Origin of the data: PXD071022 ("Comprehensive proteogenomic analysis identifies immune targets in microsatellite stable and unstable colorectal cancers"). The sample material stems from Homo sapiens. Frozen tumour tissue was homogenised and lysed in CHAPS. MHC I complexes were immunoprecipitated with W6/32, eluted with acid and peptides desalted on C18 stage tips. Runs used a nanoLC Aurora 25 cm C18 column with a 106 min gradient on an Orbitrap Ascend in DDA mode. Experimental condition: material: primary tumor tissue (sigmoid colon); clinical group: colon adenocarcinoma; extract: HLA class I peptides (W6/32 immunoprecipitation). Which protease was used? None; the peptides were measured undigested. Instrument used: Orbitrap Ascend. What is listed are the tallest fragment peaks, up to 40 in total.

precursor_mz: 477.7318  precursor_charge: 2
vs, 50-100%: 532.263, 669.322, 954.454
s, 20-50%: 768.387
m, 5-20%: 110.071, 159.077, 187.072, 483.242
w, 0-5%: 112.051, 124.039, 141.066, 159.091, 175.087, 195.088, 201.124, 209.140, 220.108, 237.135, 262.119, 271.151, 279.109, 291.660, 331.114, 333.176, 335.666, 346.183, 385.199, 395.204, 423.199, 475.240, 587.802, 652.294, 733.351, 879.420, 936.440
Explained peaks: y2 at 262.119, y4 at 475.240, y5 at 532.263, y6 at 669.322, y7 at 768.387, b2 at 187.072, b4 at 423.199, y6-NH3 at 652.294, y8-H2O at 879.420, a2 at 159.077, a4 at 395.204, parent at 954.454, HG internal at 195.088, VH-CO internal at 209.140, VH internal at 237.135, GGR internal at 271.151, Imm-H at 110.071, Imm-W at 159.091
Rank 1: GEVHGGRGW (confidence 99%)
Calculated mass: 953.4468 Da; Intensity explained: 88%; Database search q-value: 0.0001; Observed mass: 953.449 Da